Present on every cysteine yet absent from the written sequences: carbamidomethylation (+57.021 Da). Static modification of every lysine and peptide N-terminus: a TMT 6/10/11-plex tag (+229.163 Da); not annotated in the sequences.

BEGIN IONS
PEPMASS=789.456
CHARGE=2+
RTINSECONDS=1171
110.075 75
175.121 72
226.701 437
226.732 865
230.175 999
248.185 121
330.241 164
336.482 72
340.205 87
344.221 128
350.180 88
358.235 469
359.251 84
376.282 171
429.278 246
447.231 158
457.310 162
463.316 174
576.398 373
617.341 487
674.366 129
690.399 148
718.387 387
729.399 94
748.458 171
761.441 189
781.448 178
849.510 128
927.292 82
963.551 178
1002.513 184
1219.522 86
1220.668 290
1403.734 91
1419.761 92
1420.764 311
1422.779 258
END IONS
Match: QAWNTGDLSK
ID confidence: 99%
Modified residues: only the fixed ones; Calculated mass: 1576.8615 Da; Matched intensity: 44%; Cleavages seen: 8 of 9; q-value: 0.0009; Observed mass: 1576.897 Da; Residues the ladder does not order: G6-D7
Peaks accounted for:
| m/z | ion |
|---|---|
| 230.175 | tag ion |
| 330.241 | a1 |
| 358.235 | b1 |
| 359.251 | y1-NH3 |
| 376.282 | y1 |
| 429.278 | b2 |
| 463.316 | y2 |
| 576.398 | y3 |
| 729.399 | b4 |
| 748.458 | y5 |
| 849.510 | y6 |
| 963.551 | y7 |
| 1002.513 | b7 |
| 1220.668 | y9 |

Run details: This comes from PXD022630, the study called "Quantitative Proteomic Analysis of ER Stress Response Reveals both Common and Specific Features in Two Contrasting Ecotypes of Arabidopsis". The origin of the sample is Arabidopsis thaliana. Sample conditions: material: whole seedlings. The protease here was trypsin. Mass spectrometer: Q Exactive. Fragmentation method: HCD.